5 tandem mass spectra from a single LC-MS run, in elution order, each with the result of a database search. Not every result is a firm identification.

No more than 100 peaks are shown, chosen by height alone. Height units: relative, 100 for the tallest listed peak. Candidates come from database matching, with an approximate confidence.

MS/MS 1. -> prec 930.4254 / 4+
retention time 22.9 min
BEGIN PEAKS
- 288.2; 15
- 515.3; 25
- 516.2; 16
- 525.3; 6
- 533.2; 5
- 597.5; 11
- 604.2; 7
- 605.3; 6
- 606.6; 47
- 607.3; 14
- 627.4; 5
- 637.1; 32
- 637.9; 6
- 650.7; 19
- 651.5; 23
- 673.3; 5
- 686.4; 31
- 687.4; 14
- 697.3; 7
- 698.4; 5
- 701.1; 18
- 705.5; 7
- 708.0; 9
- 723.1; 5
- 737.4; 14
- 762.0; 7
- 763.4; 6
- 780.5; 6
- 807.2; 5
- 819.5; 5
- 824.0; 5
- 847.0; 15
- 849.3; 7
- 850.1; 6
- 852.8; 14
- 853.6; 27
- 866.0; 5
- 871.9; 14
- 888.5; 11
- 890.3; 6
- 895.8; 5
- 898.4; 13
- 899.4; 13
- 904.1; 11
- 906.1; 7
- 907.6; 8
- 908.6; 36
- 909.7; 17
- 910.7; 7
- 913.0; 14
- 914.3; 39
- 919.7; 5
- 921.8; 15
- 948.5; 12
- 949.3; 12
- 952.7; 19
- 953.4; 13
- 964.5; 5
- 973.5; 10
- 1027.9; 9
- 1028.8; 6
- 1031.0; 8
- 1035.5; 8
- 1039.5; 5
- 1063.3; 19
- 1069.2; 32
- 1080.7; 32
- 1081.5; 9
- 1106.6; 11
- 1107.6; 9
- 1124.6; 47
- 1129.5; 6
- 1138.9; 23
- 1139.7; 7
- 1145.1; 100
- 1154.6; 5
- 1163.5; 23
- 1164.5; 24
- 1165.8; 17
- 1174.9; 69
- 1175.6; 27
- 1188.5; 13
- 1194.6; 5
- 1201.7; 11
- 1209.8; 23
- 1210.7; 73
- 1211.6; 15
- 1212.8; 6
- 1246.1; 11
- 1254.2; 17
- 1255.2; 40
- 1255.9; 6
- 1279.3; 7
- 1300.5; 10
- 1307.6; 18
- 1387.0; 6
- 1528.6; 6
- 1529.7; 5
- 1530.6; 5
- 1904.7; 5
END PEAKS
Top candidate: [+229.1629]-SDTATGGESAGHATSSQEPSGC[+57.0215]SDQRPAEDLN[+0.9840]IR, 55%; or [+229.1629]-SDTATGGESAGHATSSQEPSGC[+57.0215]SDQ[+0.9840]RPAEDLNIR, 25%; or [+229.1629]-SDTATGGESAGHATSSQ[+0.9840]EPSGC[+57.0215]SDQRPAEDLNIR, 10%
The fragments leave the site open.
Fragment matches (top candidate): 288.2 is y2 | 606.6 is y10++ | 708.0 is y12++ | 908.6 is y16++ | 1080.7 is y19++ | 1174.9 is y21++ | 852.8 is y23+++ | 871.9 is y24+++ | 533.2 is b3 | 604.2 is b4 | 705.5 is b5 | 819.5 is b7 | 948.5 is b8 | 1035.5 is b9 | 1106.6 is b10 | 1163.5 is b11 | 1300.5 is b12 | 650.7 is b12++ | 686.4 is b13++ | 780.5 is b15++ | 824.0 is b16++ | 952.7 is b18++ | 1254.2 is b24++ | 1194.6 is y10-H2O | 1027.9 is y18-H2O++ | 1165.8 is y21-H2O++ | 515.3 is b3-H2O | 1107.6 is b10 iso1

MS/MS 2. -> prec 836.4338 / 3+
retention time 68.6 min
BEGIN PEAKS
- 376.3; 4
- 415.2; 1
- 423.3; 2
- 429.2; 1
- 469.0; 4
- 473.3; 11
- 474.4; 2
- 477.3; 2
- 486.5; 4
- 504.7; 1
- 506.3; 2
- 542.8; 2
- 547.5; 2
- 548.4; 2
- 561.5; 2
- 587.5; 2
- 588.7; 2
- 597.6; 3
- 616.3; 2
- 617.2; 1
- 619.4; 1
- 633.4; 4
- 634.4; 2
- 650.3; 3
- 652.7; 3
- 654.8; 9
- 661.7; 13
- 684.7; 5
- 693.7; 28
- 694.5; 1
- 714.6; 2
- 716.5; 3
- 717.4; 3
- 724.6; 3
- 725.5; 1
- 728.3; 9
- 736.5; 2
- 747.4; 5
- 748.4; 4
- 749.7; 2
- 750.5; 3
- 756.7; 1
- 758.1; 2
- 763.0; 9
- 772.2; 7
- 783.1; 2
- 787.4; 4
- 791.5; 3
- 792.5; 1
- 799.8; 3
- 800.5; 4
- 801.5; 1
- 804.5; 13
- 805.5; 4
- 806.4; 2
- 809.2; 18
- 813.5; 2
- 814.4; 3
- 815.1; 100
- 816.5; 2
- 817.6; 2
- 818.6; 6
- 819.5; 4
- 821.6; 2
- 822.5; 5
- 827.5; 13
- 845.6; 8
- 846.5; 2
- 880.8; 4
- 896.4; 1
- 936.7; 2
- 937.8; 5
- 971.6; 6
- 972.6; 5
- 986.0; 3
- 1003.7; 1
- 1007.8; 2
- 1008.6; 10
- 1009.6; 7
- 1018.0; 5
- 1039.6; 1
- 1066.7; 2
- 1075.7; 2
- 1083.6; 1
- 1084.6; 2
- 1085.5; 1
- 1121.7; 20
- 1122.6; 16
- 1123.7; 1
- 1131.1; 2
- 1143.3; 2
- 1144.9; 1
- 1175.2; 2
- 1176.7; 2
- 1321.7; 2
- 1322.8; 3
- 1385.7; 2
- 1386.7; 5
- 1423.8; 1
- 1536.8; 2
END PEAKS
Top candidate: [+229.1629]-QASTVEYLPGM[+15.9949]LHSNC[+57.0215]PK[+229.1629] selected as M+1, 95%
Fragment matches: 376.3 is y1 | 473.3 is y2 | 633.4 is y3 | 747.4 is y4 | 971.6 is y6 | 1084.6 is y7 | 1385.7 is y10 | 716.5 is b5 | 845.6 is b6 | 1008.6 is b7 | 1121.7 is b8 | 816.5 is y5-H2O | 827.5 is b6-H2O | 693.7 is y10++ or y16+++ | 474.4 is y2 iso1 | 634.4 is y3 iso1 | 846.5 is b6 iso1 | 972.6 is y6 iso1 | 1009.6 is b7 iso1 | 1085.5 is y7 iso1 | 1122.6 is b8 iso1

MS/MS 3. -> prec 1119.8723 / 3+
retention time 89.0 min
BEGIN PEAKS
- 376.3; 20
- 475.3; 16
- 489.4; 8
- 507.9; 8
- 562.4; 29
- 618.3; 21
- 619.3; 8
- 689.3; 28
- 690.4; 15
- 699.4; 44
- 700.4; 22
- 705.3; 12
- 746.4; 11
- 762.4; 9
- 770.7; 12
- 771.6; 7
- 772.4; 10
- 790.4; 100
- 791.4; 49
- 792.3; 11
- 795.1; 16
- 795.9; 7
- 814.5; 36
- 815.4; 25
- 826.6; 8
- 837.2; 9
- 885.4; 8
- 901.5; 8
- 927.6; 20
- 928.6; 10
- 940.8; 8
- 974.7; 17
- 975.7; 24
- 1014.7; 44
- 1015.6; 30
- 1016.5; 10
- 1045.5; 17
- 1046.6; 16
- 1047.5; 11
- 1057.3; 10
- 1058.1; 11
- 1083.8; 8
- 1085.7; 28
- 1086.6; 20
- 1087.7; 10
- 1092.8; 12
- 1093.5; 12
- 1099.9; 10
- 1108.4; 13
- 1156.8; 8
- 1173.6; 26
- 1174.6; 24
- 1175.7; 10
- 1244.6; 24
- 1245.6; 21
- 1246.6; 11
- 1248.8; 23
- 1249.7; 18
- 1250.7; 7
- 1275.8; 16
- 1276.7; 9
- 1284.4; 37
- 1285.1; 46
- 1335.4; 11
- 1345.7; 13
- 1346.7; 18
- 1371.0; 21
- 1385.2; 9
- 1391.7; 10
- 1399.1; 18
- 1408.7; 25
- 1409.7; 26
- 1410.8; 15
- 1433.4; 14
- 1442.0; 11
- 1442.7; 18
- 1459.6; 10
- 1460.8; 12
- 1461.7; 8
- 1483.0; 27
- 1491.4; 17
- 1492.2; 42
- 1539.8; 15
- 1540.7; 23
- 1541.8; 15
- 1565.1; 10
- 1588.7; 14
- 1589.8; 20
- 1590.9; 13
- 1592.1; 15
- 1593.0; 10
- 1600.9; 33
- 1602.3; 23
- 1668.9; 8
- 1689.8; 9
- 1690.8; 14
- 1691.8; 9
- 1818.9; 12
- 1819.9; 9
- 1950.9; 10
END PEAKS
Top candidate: [+229.1629]-MQEATPSAQATNETQ[+0.9840]MC[+57.0215]YASLDHSVK[+229.1629], 45%; or [+229.1629]-MQEATPSAQATNETQMC[+57.0215]YASLDHSVK[+229.1629] selected as M+1, 40%; or something else, 15%
Either deamidation, or the instrument picked a heavier isotope.
Fragment matches (top candidate): 376.3 is y1 | 475.3 is y2 | 562.4 is y3 | 699.4 is y4 | 814.5 is y5 | 927.6 is y6 | 1014.7 is y7 | 507.9 is y7++ | 1085.7 is y8 | 1248.8 is y9 | 1408.7 is y10 | 1539.8 is y11 | 1668.9 is y12 | 885.4 is y13++ | 1284.4 is y21++ | 1335.4 is y22++ | 1371.0 is y23++ | 489.4 is b2 | 618.3 is b3 | 689.3 is b4 | 790.4 is b5 | 1045.5 is b8 | 1173.6 is b9 | 1244.6 is b10 | 1345.7 is b11 | 1459.6 is b12 | 1588.7 is b13 | 795.1 is b13++ | 1689.8 is b14 | 1818.9 is b15 | 975.7 is b16++ | 1399.1 is b23++ | 1391.7 is y10-NH3 | 940.8 is y14-H2O++ | 1275.8 is y21-H2O++ | 772.4 is b5-H2O | 619.3 is b3 iso1 | 690.4 is b4 iso1 | 700.4 is y4 iso1 | 791.4 is b5 iso1 | 815.4 is y5 iso1 | 928.6 is y6 iso1 | 1015.6 is y7 iso1 | 1086.6 is y8 iso1 | 1174.6 is b9 iso1 | 1245.6 is b10 iso1 | 1249.7 is y9 iso1 | 1409.7 is y10 iso1 | 1819.9 is b15 iso1

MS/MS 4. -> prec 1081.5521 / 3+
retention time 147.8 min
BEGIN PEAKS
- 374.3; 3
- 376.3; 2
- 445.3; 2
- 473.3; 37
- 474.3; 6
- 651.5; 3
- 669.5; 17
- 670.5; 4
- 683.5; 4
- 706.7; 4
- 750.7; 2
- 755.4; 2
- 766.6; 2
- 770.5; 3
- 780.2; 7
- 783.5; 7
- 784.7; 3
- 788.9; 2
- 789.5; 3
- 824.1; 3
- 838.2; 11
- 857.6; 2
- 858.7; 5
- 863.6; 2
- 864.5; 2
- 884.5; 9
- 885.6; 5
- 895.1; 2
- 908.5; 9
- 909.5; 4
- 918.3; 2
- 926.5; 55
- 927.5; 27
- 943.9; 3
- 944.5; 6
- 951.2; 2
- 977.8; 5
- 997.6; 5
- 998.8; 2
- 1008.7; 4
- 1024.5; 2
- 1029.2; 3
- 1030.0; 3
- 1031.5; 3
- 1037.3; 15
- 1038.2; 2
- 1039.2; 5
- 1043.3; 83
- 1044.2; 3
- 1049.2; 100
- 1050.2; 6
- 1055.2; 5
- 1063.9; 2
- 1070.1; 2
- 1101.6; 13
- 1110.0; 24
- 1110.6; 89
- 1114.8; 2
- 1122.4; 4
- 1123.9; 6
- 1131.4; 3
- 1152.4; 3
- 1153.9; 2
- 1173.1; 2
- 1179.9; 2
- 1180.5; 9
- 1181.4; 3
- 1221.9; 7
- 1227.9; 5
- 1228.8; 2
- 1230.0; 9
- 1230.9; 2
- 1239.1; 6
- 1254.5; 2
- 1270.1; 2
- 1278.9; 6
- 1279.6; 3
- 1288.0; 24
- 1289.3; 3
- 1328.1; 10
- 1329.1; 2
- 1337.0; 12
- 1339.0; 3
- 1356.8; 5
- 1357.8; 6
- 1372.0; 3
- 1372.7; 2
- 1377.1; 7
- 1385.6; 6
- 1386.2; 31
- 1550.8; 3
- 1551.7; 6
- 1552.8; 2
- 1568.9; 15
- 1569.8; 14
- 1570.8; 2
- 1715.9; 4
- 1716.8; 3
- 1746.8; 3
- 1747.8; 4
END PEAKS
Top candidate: [+229.1629]-GSVPLSSS[+79.9663]PPATHFPDETEITNPVPK[+229.1629], 75%; or [+229.1629]-GSVPLSS[+79.9663]SPPATHFPDETEITNPVPK[+229.1629], 5%; or something else, 20%
The fragments leave the site open.
Fragment matches (top candidate): 376.3 is y1 | 669.5 is y4 | 783.5 is y5 | 884.5 is y6 | 997.6 is y7 | 1356.8 is y10 | 1568.9 is y12 | 1715.9 is y13 | 1110.0 is y18++ | 374.3 is b2 | 683.5 is b5 | 770.5 is b6 | 857.6 is b7 | 1024.5 is b8 | 838.2 is b14++ | 1180.5 is b20++ | 926.5 is b8-H3PO4 | 788.9 is b14-H3PO4++ | 895.1 is b16-H3PO4++ | 1131.4 is b20-H3PO4++ | 445.3 is a3 | 473.3 is y2 or b3 | 1101.6 is y18-NH3++ or y18-H2O++ | 1288.0 is b22++ or y22-H3PO4++ | 1328.1 is y22-H2O++ or b23-NH3++ | 1049.2 is precursor-H3PO4+++ | 670.5 is y4 iso1 | 784.7 is y5 iso1 | 885.6 is y6 iso1 | 927.5 is b8-H3PO4 iso1 | 998.8 is y7 iso1 | 1357.8 is y10 iso1 | 1569.8 is y12 iso1 | 1716.8 is y13 iso1

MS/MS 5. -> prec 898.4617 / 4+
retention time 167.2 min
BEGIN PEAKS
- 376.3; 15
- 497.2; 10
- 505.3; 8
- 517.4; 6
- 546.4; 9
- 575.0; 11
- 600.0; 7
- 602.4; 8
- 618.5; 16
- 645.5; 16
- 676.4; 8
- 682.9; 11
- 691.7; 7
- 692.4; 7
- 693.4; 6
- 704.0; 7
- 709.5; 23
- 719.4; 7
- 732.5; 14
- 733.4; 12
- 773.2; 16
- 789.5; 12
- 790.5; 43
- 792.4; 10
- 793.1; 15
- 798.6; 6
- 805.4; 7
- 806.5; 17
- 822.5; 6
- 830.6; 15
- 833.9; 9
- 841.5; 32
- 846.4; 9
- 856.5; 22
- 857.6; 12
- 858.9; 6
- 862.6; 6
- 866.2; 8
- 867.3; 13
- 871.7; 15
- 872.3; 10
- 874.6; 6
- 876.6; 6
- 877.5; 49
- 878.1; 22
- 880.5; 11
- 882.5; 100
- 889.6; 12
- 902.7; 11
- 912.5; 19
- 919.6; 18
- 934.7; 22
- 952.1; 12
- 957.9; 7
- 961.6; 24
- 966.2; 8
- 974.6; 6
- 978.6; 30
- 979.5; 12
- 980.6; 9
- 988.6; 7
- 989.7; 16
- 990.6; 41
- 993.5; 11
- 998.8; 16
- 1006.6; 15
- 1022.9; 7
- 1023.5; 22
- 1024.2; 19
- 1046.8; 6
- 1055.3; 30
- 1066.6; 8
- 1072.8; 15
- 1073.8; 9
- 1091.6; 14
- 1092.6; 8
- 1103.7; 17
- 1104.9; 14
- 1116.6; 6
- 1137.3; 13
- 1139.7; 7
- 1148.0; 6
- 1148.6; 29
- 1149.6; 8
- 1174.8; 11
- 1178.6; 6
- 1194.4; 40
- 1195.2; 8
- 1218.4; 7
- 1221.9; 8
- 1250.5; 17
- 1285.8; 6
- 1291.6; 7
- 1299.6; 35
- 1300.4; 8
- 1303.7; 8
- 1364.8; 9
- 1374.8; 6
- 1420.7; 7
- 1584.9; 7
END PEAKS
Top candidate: [+229.1629]-GVMTTGSDIGFSVIQAHDVQNPLHFGEM[+15.9949]K[+229.1629] selected as M+1, 95%
Fragment matches: 376.3 is y1 | 709.5 is y4 | 856.5 is y5 | 993.5 is y6 | 602.4 is y8++ | 773.2 is y11++ | 830.6 is y12++ | 934.7 is y14++ | 998.8 is y15++ | 1055.3 is y16++ | 1221.9 is y19++ | 1250.5 is y20++ | 517.4 is b3 | 618.5 is b4 | 719.4 is b5 | 978.6 is b8 | 1091.6 is b9 | 1148.6 is b10 | 966.2 is b17++ | 1137.3 is b20++ | 1194.4 is b21++ | 1299.6 is b23++ | 505.3 is y2-H2O | 692.4 is y4-NH3 | 989.7 is y15-H2O++ | 961.6 is b25+++ or b8-NH3 | 1023.5 is b18++ or b27+++ | 857.6 is y5 iso1 | 979.5 is b8 iso1 | 1092.6 is b9 iso1 | 1149.6 is b10 iso1

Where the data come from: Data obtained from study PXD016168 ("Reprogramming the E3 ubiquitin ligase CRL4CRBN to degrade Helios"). The sample was prepared from Homo sapiens. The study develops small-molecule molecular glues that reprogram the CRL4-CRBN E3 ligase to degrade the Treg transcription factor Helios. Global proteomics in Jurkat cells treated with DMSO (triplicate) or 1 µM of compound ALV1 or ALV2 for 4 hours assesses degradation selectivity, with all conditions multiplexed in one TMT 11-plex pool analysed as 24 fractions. Conditions of this sample: run type: fraction series; strain: Jurkat; material: cells; health: T-cell acute lymphoblastic leukemia cell line; time: 4 hours; tmt channels: vehicle (DMSO) x3, ALV1 1 µM, ALV2 1 µM; fraction: 9. The peptides come from proteins digested with trypsin. MS instrument: Orbitrap Fusion Lumos | fragmentation: CID. Fragment masses are of low resolution, good to about 0.5 m/z.